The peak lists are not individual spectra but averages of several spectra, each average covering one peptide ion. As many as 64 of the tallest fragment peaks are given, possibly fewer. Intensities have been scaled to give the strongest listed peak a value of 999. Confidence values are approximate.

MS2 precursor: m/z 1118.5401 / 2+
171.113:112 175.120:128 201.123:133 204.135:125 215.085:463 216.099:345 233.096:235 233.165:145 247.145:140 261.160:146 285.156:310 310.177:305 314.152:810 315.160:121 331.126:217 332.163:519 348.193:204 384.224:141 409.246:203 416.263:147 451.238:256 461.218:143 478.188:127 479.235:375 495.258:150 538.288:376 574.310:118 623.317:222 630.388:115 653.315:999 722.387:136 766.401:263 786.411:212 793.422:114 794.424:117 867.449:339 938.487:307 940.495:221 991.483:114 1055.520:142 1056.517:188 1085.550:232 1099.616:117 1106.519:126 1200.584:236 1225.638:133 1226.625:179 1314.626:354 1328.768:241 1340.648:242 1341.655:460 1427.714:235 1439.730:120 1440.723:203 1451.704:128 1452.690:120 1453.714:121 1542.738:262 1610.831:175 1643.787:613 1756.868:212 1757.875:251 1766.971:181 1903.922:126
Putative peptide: MTVFITDLN(deam)DFATIN(deam)EVYK (confidence 0.99)
PTMs: deamidation on N9 and deamidation on N15 | Formula: C102H154N20O34S | Monoisotopic mass: 2235.0657 Da | Intensity explained: 49% | From protein: Putative reactive intermediate deaminase TdcF (tdcF, P0AGL2) | Organism: Escherichia coli
Matched peaks:
* 201.12 = TV internal
* 215.09 = b2-H2O+
* 233.10 = b2+
* 233.17 = FI-CO internal
* 247.15 = VF internal
* 261.16 = FI internal
* 310.18 = y2+
* 314.15 = b3-H2O+
* 315.16 = b3-H2O+ M+1
* 332.16 = b3+
* 348.19 = TVF internal
* 409.25 = y3+
* 451.24 = a4+
* 461.22 = b4-H2O+
* 479.24 = b4+
* 538.29 = y4+
* 574.31 = b5-H2O+
* 653.32 = y5+
* 766.40 = y6+
* 867.45 = y7+
* 938.49 = y8+
* 1085.55 = y9+
* 1200.58 = y10+
* 1452.69 = b13-H2O+
* 1453.71 = b13-H2O+ M+1

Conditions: The sample material stems from Escherichia coli. Fragmentation technique: HCD.